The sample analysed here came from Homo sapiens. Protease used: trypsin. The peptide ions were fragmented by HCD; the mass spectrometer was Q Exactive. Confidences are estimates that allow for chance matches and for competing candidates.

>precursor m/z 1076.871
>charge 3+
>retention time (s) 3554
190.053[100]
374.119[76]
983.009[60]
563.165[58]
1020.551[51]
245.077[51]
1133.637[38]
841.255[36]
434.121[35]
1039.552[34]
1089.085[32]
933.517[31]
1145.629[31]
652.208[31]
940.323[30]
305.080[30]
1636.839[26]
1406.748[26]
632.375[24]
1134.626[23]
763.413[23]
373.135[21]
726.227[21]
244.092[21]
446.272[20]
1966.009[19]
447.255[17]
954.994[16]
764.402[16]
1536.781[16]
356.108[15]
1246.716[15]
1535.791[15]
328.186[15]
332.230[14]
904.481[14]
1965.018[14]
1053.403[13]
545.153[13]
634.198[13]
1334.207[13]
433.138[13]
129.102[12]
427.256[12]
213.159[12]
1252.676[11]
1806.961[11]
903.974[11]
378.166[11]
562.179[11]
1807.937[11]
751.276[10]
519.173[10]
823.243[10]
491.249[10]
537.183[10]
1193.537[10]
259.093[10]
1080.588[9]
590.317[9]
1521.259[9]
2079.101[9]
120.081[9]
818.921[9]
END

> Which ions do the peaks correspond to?
332.23 -> y3, 446.27 -> y4, 632.38 -> y6, 763.41 -> y7, 933.52 -> y9, 1020.55 -> y10, 1133.64 -> y11, 1246.72 -> y12, 1406.75 -> y13, 1535.79 -> y14, 1636.84 -> y15, 818.92 -> y15 2+, 903.97 -> y17 2+, 1965.02 -> y19, 983.01 -> y19 2+, 1039.55 -> y20 2+, 1089.09 -> y21 2+, 1145.63 -> y22 2+, 1252.68 -> y24 2+, 1334.21 -> y25 2+, 190.05 -> b1, 433.14 -> b3, 562.18 -> b4, 129.10 -> y1-H2O, 545.15 -> b4-NH3, 823.24 -> b6-NH3, 213.16 -> internal VI, 244.09 -> internal NE, 259.09 -> internal EE, 328.19 -> internal DVI, 373.14 -> internal NEE, 378.17 -> internal YDV, 427.26 -> internal DVIV, 491.25 -> internal YDVI, 537.18 -> internal EEYD, 904.48 -> y17 2+ isotope, 1536.78 -> y14 isotope, 1966.01 -> y19 isotope

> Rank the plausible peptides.
(ac)-M(ox)NEEYDVIVLGTGLTEC(cam)ILSGIMSVNGKK
Conf.: 99%
Alternatives: -